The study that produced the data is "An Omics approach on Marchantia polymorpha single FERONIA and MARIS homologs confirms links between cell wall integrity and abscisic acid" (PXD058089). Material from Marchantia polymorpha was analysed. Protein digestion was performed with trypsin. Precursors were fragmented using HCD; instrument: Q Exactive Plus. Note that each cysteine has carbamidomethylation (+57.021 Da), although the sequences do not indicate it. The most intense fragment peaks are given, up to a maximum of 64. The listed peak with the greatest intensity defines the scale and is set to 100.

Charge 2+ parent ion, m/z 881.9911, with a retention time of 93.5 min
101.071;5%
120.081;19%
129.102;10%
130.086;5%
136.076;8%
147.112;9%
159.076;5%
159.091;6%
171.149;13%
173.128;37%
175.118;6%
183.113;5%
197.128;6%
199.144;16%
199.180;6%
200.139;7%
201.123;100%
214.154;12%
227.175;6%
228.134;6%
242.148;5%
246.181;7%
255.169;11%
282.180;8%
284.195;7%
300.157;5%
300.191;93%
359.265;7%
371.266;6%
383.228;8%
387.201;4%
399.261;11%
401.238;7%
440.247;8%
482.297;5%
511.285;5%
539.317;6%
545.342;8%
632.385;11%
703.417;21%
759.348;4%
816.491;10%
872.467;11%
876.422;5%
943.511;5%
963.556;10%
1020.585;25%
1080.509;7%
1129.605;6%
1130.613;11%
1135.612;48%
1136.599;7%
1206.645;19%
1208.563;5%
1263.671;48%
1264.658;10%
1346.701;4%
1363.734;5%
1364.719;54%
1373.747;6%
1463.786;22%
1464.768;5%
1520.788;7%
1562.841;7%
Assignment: TVVVTGAN[+0.9840]GFIASWLVK
Match confidence: 0.99
Elemental formula: C83H131N19O23
Calculated monoisotopic mass: 1761.9665 Da
Matched intensity: 74%
Backbone bonds with an ion: 14 of 16
Residues whose order the peaks leave open: T1-V2, A12-S13
Fragment matches:
  120.081 Imm-F
  129.102 y1-H2O
  130.086 y1-NH3
  147.112 y1
  159.076 internal TG
  159.091 Imm-W
  171.149 internal VV-CO
  173.128 a2
  183.113 b2-H2O
  199.144 internal VV
  201.123 b2
  246.181 y2
  282.180 b3-H2O
  300.191 b3
  359.265 y3
  371.266 a4
  387.201 internal SWL
  399.261 b4
  482.297 b5-H2O
  539.317 b6-H2O
  545.342 y4
  703.417 y6
  816.491 y7
  963.556 y8
  1020.585 y9
  1135.612 y10
  1206.645 y11
  1263.671 y12
  1346.701 y13-H2O
  1364.719 y13
  1463.786 y14